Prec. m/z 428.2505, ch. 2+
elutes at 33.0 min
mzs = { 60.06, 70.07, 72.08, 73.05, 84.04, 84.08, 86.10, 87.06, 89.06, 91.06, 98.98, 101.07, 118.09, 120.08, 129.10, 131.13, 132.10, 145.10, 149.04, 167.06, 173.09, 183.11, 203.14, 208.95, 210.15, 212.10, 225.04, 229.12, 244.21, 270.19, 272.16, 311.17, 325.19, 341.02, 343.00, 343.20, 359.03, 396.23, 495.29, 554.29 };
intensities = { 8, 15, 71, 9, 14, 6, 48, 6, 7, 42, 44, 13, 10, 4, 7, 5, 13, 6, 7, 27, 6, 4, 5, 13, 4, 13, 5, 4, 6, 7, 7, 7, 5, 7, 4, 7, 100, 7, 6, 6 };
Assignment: TAVAPNVAL
Match probability: 99%
Lower-ranked matches: nothing close
Elemental formula: C38H66N10O12 | Mass error: +0.3 ppm | Explained intensity: 35% | Source protein: Ski oncogene (SKI, P12755) | Protein positions: 413-421 | Species: Homo sapiens | Measured neutral mass: 854.486 Da | Order not shown by the fragments: T1-A2, P5-N6
Ion assignments:
mz,ion
70.07,P immonium
72.08,V immonium
86.10,L/I immonium
87.06,N immonium
132.10,y1
145.10,a2
173.09,b2
203.14,y2
272.16,b3
311.17,int PNV
325.19,b4-H2O
343.20,b4
554.29,b6

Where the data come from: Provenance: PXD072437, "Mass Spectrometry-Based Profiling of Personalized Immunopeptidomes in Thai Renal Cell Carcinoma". This sample is of Homo sapiens origin. The sample: material: kidney tumour tissue; clinical group: renal cell carcinoma; extract: HLA class I immunopeptides (W6/32 immunoprecipitation); fraction: 2. The peptides were measured without protease digestion. For these measurements the instrument was Q Exactive HF.